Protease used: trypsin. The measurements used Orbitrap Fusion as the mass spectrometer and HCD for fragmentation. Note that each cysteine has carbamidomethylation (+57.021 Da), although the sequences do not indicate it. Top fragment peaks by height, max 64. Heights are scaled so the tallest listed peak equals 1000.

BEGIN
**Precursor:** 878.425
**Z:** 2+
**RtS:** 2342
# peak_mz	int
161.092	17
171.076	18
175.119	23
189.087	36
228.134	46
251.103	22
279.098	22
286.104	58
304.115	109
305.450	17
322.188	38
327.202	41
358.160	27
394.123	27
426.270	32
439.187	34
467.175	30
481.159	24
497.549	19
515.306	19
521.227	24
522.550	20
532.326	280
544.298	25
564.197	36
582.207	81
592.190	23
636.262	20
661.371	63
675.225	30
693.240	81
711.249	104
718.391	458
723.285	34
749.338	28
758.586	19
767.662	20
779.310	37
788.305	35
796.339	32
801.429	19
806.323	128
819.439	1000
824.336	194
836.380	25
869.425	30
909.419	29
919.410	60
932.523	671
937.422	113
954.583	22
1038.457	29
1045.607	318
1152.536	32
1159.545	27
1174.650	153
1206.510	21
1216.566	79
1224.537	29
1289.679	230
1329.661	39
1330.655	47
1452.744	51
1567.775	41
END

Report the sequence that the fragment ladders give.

The precursor appears at m/z 878.425 with charge 2+; its neutral mass is 1754.835 Da.

Starting from water plus a proton (19.018), the y series reads from the C-terminus:
y1 175.119: +156.101 = R
y2 322.188: +147.069 = F
y4 532.326: +210.138 = a gap that may be L/I + P (this step gives no order)
y5 661.371: +129.045 = a mass that would fit E
y6 718.391: +57.020 = G
y7 819.439: +101.048 = T
y8 932.523: +113.084 = L/I
y9 1045.607: +113.084 = L/I
y10 1174.650: +129.043 = E
y11 1289.679: +115.029 = D
y12 1452.744: +163.065 = Y
y13 1567.775: +115.031 = D
End of the y ladder to MH+: 188.07 = a gap that may be G + M, or S + T (this step gives no order)

b fragments, read from the N-terminus, starting with one proton (1.007):
b2 189.087: +188.080 = a gap that may be G + M, or S + T (this step gives no order)
b3 304.115: +115.028 = D
b4 467.175: +163.060 = Y
b5 582.207: +115.032 = D
b6 711.249: +129.042 = E
b7 824.336: +113.087 = L/I
b8 937.422: +113.086 = L/I
b9 1038.457: +101.035 = T
b 1224.537: +186.080 = a gap that may be W, or A + D, or E + G (this step gives no order)

Sequence with mass gaps: [gap 188.080]DYDELLTG[gap 129.045][gap 210.138]FR. Leu and Ile weigh the same, so both are written L.

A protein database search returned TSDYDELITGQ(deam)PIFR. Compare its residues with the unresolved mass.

TS weighs 188.080, for the gap of 188.080.
Q(deam) weighs 129.043, for the gap of 129.045.
PI weighs 210.137, for the gap of 210.138.
Peptide mass: 1754.836 Da (calculated).

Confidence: 99%
Assigned peaks: y7 (819.439) | y8 (932.523) | y6 (718.391) | y9 (1045.607) | y4 (532.326) | y11 (1289.679) | b7 (824.336) | y10 (1174.650) | b7-18 (806.323) | b8 (937.422) | b3 (304.115) | b6 (711.249) | b6-18 (693.240) | b5 (582.207) | y5 (661.371) | b8-18 (919.410) | b3-18 (286.104) | y12 (1452.744) | y13 (1567.775) | y2 (322.188) | b2 (189.087) | b5-18 (564.197) | a4 (439.187) | a7 (796.339) | precursor-18^2+ (869.425) | b4 (467.175) | b11 (1224.537) | b9 (1038.457) | a8 (909.419) | int. DYD (394.123) | int. DEL (358.160) | int. SDYD (481.159) | int. YDEL (521.227) | y1 (175.119) | int. DY-28 (251.103) | int. DY (279.098) | b11-18 (1206.510) | y7-18 (801.429) | b2-18 (171.076) | a2 (161.092)